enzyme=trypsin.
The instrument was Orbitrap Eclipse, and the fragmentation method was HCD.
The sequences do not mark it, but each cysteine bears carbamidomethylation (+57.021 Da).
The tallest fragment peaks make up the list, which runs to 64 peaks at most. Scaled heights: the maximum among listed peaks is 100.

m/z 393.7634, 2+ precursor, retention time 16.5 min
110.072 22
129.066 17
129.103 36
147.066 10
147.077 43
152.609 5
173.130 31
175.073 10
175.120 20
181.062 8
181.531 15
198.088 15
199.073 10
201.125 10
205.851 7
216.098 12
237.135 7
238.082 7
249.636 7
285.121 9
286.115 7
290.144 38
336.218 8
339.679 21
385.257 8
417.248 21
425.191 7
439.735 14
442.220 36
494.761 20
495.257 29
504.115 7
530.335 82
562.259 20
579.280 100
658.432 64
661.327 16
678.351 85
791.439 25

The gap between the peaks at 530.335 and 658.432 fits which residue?
With a residue mass of 128.095, lysine (K) matches the gap of 128.097.

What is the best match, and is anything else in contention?
1. KKQAALK: fairly confident

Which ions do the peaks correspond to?
129.103 y1-H2O | 385.257 b3 | 530.335 y5 | 658.432 y6

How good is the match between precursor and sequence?
The mass error is -0.1 ppm, as the calculated m/z is 393.7634.